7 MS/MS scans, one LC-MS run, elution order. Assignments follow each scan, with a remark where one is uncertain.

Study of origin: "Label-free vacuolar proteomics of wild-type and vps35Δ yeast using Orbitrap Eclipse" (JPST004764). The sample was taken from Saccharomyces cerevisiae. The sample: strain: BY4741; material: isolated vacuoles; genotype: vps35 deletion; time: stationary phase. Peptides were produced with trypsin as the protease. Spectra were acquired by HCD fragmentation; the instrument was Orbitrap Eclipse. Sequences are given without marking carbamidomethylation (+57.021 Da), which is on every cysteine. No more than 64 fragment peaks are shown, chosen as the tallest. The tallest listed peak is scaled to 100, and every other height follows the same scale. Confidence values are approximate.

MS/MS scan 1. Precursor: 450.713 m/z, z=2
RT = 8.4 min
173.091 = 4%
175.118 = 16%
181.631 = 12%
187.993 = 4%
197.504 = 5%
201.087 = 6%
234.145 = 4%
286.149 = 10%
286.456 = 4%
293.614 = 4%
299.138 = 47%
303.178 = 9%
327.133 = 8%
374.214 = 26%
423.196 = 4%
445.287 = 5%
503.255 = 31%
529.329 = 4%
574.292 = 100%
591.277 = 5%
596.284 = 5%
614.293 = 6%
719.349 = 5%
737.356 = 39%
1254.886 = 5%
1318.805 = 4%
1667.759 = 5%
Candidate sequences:
  YYAEAQR | 99%
Taxon: Saccharomyces cerevisiae | Observed mass: 899.411 Da
Peaks accounted for:
173.091 = 4% = int AE-CO
175.118 = 16% = y_1
181.631 = 12% = n/a
187.993 = 4% = n/a
197.504 = 5% = n/a
201.087 = 6% = int AE
234.145 = 4% = n/a
286.149 = 10% = y_2-NH3
286.456 = 4% = n/a
293.614 = 4% = n/a
299.138 = 47% = a_2
303.178 = 9% = y_2
327.133 = 8% = b_2
374.214 = 26% = y_3
423.196 = 4% = n/a
445.287 = 5% = n/a
503.255 = 31% = y_4
529.329 = 4% = n/a
574.292 = 100% = y_5
591.277 = 5% = n/a
596.284 = 5% = n/a
614.293 = 6% = n/a
719.349 = 5% = y_6-H2O
737.356 = 39% = y_6
1254.886 = 5% = n/a
1318.805 = 4% = n/a
1667.759 = 5% = n/a

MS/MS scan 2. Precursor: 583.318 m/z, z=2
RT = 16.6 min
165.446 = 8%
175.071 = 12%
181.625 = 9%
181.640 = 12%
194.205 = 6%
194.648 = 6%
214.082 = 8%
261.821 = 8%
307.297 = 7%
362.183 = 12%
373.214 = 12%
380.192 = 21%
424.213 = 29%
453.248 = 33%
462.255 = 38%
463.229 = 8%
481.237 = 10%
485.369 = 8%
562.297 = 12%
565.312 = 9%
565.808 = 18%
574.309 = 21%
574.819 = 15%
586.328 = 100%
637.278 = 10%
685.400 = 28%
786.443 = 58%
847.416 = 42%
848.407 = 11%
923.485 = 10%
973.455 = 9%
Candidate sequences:
  ELHTVPSNLR | 90%
Taxon: Saccharomyces cerevisiae | Observed mass: 1164.621 Da
Peaks accounted for:
165.446 = 8% = n/a
175.071 = 12% = n/a
181.625 = 9% = n/a
181.640 = 12% = n/a
194.205 = 6% = n/a
194.648 = 6% = n/a
214.082 = 8% = n/a
261.821 = 8% = n/a
307.297 = 7% = n/a
362.183 = 12% = b_3-H2O
373.214 = 12% = n/a
380.192 = 21% = b_3
424.213 = 29% = n/a
453.248 = 33% = y_8-H2O(2+)
462.255 = 38% = y_8(2+)
463.229 = 8% = b_4-H2O
481.237 = 10% = b_4
485.369 = 8% = n/a
562.297 = 12% = b_5-H2O
565.312 = 9% = n/a
565.808 = 18% = n/a
574.309 = 21% = precursor-H2O(2+)
574.819 = 15% = n/a
586.328 = 100% = y_5
637.278 = 10% = n/a
685.400 = 28% = y_6
786.443 = 58% = y_7
847.416 = 42% = n/a
848.407 = 11% = n/a
923.485 = 10% = n/a
973.455 = 9% = n/a

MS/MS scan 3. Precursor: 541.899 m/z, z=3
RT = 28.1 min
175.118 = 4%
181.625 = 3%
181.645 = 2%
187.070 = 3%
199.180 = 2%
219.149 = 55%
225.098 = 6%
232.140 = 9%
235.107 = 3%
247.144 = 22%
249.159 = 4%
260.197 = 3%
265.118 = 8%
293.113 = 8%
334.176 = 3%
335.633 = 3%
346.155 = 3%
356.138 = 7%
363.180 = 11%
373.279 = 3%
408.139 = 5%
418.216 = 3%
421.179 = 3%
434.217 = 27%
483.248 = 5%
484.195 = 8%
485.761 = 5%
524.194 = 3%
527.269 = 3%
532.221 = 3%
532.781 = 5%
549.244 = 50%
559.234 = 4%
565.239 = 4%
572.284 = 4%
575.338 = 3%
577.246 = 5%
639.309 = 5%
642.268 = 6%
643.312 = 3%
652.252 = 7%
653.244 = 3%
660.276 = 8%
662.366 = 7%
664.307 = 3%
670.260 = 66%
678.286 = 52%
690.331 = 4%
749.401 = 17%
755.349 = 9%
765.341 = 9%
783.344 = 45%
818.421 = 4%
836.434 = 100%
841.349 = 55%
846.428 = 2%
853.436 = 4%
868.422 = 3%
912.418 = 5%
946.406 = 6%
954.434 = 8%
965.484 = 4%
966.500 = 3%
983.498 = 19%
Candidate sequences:
  HSMQGEIYEDAMGR | 99%
Taxon: Saccharomyces cerevisiae | Observed mass: 1622.675 Da
Peaks accounted for:
175.118 = 4% = y_1
181.625 = 3% = n/a
181.645 = 2% = n/a
187.070 = 3% = int GE
199.180 = 2% = n/a
219.149 = 55% = n/a
225.098 = 6% = b_2
232.140 = 9% = y_2
235.107 = 3% = n/a
247.144 = 22% = n/a
249.159 = 4% = n/a
260.197 = 3% = n/a
265.118 = 8% = int YE-CO
293.113 = 8% = int YE
334.176 = 3% = n/a
335.633 = 3% = b_6(2+)
346.155 = 3% = y_3-NH3
356.138 = 7% = b_3
363.180 = 11% = y_3
373.279 = 3% = n/a
408.139 = 5% = int YED
418.216 = 3% = n/a
421.179 = 3% = y_7(2+)
434.217 = 27% = y_4
483.248 = 5% = n/a
484.195 = 8% = b_4
485.761 = 5% = n/a
524.194 = 3% = b_5-NH3
527.269 = 3% = n/a
532.221 = 3% = y_5-NH3
532.781 = 5% = n/a
549.244 = 50% = y_5
559.234 = 4% = n/a
565.239 = 4% = n/a
572.284 = 4% = n/a
575.338 = 3% = n/a
577.246 = 5% = n/a
639.309 = 5% = n/a
642.268 = 6% = a_6
643.312 = 3% = n/a
652.252 = 7% = b_6-H2O
653.244 = 3% = n/a
660.276 = 8% = y_6-H2O
662.366 = 7% = n/a
664.307 = 3% = n/a
670.260 = 66% = b_6
678.286 = 52% = y_6
690.331 = 4% = n/a
749.401 = 17% = n/a
755.349 = 9% = a_7
765.341 = 9% = n/a
783.344 = 45% = b_7
818.421 = 4% = n/a
836.434 = 100% = n/a
841.349 = 55% = y_7
846.428 = 2% = n/a
853.436 = 4% = n/a
868.422 = 3% = n/a
912.418 = 5% = n/a
946.406 = 6% = b_8
954.434 = 8% = y_8
965.484 = 4% = n/a
966.500 = 3% = n/a
983.498 = 19% = n/a

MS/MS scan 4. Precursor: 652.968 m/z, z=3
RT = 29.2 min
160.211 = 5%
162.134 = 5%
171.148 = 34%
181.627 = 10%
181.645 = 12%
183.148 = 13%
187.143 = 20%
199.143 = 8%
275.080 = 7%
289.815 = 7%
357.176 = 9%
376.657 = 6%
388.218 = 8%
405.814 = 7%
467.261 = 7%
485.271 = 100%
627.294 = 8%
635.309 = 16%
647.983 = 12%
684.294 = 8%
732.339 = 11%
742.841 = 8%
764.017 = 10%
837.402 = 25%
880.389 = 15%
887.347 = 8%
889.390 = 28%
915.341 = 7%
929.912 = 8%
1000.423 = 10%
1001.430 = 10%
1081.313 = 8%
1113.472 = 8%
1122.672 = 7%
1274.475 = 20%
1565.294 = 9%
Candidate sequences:
  VVCNPHEYNIMDPPSGK | 90%
Taxon: Saccharomyces cerevisiae | Observed mass: 1955.882 Da
Peaks accounted for:
160.211 = 5% = n/a
162.134 = 5% = n/a
171.148 = 34% = a_2
181.627 = 10% = n/a
181.645 = 12% = n/a
183.148 = 13% = n/a
187.143 = 20% = n/a
199.143 = 8% = b_2
275.080 = 7% = n/a
289.815 = 7% = n/a
357.176 = 9% = n/a
376.657 = 6% = n/a
388.218 = 8% = y_4
405.814 = 7% = n/a
467.261 = 7% = y_5-H2O
485.271 = 100% = y_5
627.294 = 8% = n/a
635.309 = 16% = n/a
647.983 = 12% = n/a
684.294 = 8% = n/a
732.339 = 11% = n/a
742.841 = 8% = y_13(2+)
764.017 = 10% = n/a
837.402 = 25% = n/a
880.389 = 15% = n/a
887.347 = 8% = n/a
889.390 = 28% = n/a
915.341 = 7% = n/a
929.912 = 8% = n/a
1000.423 = 10% = n/a
1001.430 = 10% = n/a
1081.313 = 8% = n/a
1113.472 = 8% = b_9
1122.672 = 7% = n/a
1274.475 = 20% = n/a
1565.294 = 9% = n/a

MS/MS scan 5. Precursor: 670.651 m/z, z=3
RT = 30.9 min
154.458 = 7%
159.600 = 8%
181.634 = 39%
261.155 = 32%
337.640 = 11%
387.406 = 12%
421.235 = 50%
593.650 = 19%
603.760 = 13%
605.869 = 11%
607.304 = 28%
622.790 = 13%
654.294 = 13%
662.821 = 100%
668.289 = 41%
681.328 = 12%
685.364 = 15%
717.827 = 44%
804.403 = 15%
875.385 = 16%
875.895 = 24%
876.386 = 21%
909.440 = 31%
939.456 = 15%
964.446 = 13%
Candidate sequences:
  FRYDVIDHCEVVTDNK | 90%
Taxon: Saccharomyces cerevisiae | Observed mass: 2008.931 Da
Peaks accounted for:
154.458 = 7% = n/a
159.600 = 8% = n/a
181.634 = 39% = n/a
261.155 = 32% = y_2
337.640 = 11% = n/a
387.406 = 12% = n/a
421.235 = 50% = n/a
593.650 = 19% = n/a
603.760 = 13% = b_9(2+)
605.869 = 11% = n/a
607.304 = 28% = n/a
622.790 = 13% = n/a
654.294 = 13% = n/a
662.821 = 100% = n/a
668.289 = 41% = b_10(2+)
681.328 = 12% = b_5
685.364 = 15% = n/a
717.827 = 44% = b_11(2+)
804.403 = 15% = y_7
875.385 = 16% = b_14(2+)
875.895 = 24% = n/a
876.386 = 21% = n/a
909.440 = 31% = b_7
939.456 = 15% = n/a
964.446 = 13% = y_8

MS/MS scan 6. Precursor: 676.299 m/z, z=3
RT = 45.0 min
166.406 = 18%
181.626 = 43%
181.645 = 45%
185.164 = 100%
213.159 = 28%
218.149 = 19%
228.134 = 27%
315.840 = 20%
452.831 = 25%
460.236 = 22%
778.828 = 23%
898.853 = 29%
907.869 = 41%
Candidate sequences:
  LVEEDDM(ox)HTFNEWFAK | 60%
Observed mass: 2025.875 Da
Peaks accounted for:
166.406 = 18% = n/a
181.626 = 43% = n/a
181.645 = 45% = n/a
185.164 = 100% = a_2
213.159 = 28% = b_2
218.149 = 19% = y_2
228.134 = 27% = n/a
315.840 = 20% = n/a
452.831 = 25% = n/a
460.236 = 22% = n/a
778.828 = 23% = y_12(2+)
898.853 = 29% = y_14-H2O(2+)
907.869 = 41% = y_14(2+)

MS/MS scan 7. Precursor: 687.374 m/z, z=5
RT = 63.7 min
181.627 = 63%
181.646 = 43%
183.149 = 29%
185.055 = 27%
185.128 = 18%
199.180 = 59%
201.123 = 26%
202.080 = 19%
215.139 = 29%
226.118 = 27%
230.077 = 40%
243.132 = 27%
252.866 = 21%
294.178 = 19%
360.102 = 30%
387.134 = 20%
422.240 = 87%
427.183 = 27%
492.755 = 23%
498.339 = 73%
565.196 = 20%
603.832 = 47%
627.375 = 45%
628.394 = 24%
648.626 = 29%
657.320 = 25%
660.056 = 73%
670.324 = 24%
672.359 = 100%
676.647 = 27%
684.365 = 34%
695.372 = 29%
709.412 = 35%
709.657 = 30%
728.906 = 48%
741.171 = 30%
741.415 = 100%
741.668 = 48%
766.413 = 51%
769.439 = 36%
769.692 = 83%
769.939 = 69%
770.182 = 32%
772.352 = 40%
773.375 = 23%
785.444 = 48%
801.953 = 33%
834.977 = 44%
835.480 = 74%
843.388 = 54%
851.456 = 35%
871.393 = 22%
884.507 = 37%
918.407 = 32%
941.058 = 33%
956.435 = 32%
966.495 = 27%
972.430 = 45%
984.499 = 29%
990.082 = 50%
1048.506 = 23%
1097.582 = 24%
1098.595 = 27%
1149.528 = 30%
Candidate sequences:
  DNELEELREVDLPLVVILHGLAGGSHEPIIR | 90%
Taxon: Saccharomyces cerevisiae | Observed mass: 3431.834 Da
Peaks accounted for:
181.627 = 63% = n/a
181.646 = 43% = n/a
183.149 = 29% = n/a
185.055 = 27% = n/a
185.128 = 18% = n/a
199.180 = 59% = n/a
201.123 = 26% = n/a
202.080 = 19% = a_2
215.139 = 29% = n/a
226.118 = 27% = n/a
230.077 = 40% = b_2
243.132 = 27% = n/a
252.866 = 21% = n/a
294.178 = 19% = n/a
360.102 = 30% = n/a
387.134 = 20% = n/a
422.240 = 87% = n/a
427.183 = 27% = n/a
492.755 = 23% = n/a
498.339 = 73% = y_4
565.196 = 20% = n/a
603.832 = 47% = y_12(2+)
627.375 = 45% = y_5
628.394 = 24% = n/a
648.626 = 29% = n/a
657.320 = 25% = n/a
660.056 = 73% = y_19(3+)
670.324 = 24% = n/a
672.359 = 100% = y_13(2+)
676.647 = 27% = n/a
684.365 = 34% = n/a
695.372 = 29% = n/a
709.412 = 35% = n/a
709.657 = 30% = n/a
728.906 = 48% = y_14(2+)
741.171 = 30% = n/a
741.415 = 100% = n/a
741.668 = 48% = n/a
766.413 = 51% = n/a
769.439 = 36% = n/a
769.692 = 83% = n/a
769.939 = 69% = n/a
770.182 = 32% = n/a
772.352 = 40% = n/a
773.375 = 23% = n/a
785.444 = 48% = y_15(2+)
801.953 = 33% = n/a
834.977 = 44% = y_16(2+)
835.480 = 74% = y_16(2+) iso1
843.388 = 54% = n/a
851.456 = 35% = n/a
871.393 = 22% = n/a
884.507 = 37% = y_17(2+)
918.407 = 32% = n/a
941.058 = 33% = y_18(2+)
956.435 = 32% = n/a
966.495 = 27% = n/a
972.430 = 45% = n/a
984.499 = 29% = n/a
990.082 = 50% = n/a
1048.506 = 23% = n/a
1097.582 = 24% = n/a
1098.595 = 27% = n/a
1149.528 = 30% = n/a